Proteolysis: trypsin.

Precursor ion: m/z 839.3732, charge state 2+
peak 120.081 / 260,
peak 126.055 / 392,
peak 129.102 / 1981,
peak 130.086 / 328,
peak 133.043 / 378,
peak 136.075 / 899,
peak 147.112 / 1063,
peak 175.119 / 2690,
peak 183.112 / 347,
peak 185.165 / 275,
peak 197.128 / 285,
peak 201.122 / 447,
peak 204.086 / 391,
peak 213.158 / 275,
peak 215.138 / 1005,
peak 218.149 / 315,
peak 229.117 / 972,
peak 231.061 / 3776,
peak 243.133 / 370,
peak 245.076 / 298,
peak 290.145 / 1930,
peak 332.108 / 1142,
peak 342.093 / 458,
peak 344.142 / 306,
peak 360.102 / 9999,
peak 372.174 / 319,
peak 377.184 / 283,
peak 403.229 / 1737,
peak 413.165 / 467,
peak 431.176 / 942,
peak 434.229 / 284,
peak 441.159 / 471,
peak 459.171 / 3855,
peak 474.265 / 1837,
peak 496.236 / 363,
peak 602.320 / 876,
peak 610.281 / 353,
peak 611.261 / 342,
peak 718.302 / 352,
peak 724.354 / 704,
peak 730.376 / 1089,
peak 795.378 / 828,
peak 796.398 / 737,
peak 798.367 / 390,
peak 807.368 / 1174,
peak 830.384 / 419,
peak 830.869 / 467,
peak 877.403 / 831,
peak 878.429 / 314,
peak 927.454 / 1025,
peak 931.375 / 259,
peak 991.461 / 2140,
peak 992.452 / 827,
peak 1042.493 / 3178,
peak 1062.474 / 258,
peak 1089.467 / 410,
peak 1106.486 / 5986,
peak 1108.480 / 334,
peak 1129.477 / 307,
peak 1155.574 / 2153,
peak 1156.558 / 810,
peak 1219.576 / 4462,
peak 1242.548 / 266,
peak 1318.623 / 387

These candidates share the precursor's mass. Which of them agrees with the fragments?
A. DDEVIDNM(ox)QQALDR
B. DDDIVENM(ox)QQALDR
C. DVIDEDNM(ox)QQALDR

Result: A, DDEVIDNM(ox)QQALDR.

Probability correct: 99%
Identified fragments: 175.119: y1, 185.165: internal-VI-CO, 201.122: internal-EV-CO, 213.158: internal-VI, 229.117: internal-EV, 231.061: b2, 245.076: internal-DE, 290.145: y2, 332.108: a3, 342.093: b3-H2O, 344.142: internal-DEV, 360.102: b3, 403.229: y3, 431.176: a4, 441.159: b4-H2O, 459.171: b4, 474.265: y4, 496.236: y8^2, 602.320: y5, 610.281: y10^2, 724.354: y12^2, 730.376: y6, 807.368: precursor-CH4SO^2, 830.869: precursor-NH3^2, 877.403: y7, 991.461: y8, 1042.493: y9-CH4SO, 1089.467: y9-NH3, 1106.486: y9, 1155.574: y10-CH4SO, 1219.576: y10, 1318.623: y11